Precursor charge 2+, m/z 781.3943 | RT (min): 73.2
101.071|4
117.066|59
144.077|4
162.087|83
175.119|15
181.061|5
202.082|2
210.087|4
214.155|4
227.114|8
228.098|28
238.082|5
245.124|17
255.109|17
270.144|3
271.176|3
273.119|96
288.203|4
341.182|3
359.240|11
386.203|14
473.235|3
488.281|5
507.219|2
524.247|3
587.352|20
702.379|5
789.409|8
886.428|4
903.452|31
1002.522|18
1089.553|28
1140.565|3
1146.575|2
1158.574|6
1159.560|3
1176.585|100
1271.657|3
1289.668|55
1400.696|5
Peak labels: 175.119 = y1, 288.203 = y2, 359.240 = y3, 488.281 = y4, 587.352 = y5, 702.379 = y6, 789.409 = y7, 903.452 = y8, 1002.522 = y9, 1089.553 = y10, 1176.585 = y11, 1289.668 = y12, 273.119 = b2, 386.203 = b3, 473.235 = b4, 271.176 = y2-NH3, 886.428 = y8-NH3, 1158.574 = y11-H2O, 1159.560 = y11-NH3, 1271.657 = y12-H2O, 1400.696 = y13-NH3, 255.109 = b2-H2O, 117.066 = a1, 245.124 = a2, 202.082 = NS internal, 101.071 = imm(Q)
Plausible peptides:
* (+57.02)-SQISSVNSDVEALR - favoured, 70%

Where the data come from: Species of origin: Homo sapiens. Sample conditions: strain: Ishikawa; material: cells; treatment: anti-HA immunoprecipitation. Enzyme: trypsin. The instrument was LTQ Orbitrap Elite, and the fragmentation method was HCD.